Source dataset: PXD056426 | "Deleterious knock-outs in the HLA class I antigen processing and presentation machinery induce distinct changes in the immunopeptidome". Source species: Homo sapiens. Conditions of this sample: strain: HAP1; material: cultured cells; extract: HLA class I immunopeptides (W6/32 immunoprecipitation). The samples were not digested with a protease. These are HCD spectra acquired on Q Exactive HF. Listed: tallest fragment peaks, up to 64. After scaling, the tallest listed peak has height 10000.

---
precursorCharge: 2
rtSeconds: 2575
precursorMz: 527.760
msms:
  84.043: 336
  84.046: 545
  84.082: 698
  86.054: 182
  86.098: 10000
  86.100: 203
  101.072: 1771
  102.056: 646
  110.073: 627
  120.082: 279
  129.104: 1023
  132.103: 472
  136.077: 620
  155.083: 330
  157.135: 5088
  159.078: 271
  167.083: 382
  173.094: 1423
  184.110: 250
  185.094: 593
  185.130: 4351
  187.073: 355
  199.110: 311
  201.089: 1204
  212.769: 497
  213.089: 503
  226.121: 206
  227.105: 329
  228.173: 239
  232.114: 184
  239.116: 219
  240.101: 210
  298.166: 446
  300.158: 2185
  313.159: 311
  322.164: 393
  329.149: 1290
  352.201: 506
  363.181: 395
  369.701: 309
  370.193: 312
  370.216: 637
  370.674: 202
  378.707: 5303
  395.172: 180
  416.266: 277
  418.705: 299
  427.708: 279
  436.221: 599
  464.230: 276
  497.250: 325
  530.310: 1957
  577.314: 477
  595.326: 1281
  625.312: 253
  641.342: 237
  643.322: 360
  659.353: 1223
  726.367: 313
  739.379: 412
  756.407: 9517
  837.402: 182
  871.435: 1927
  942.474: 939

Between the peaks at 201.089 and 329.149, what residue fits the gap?
Delta = 128.060; match: glutamine (Q) (residue mass 128.059).

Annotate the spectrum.
immonium L/I = 86.098, immonium Q = 101.072, a2 = 173.094, b3 = 329.149, y5 = 595.326, b2 = 201.089, immonium E = 102.056, y3 = 370.216, immonium H = 110.073, immonium E-H2O = 84.046, y3-H2O = 352.201, y5-H2O = 577.314, y1 = 132.103, y5 2+ = 298.166, PQH internal = 363.181, y6 = 726.367, PQHT internal = 464.230, y7-NH3 = 837.402

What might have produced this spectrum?
AEQMPQHTL, almost certain, 99%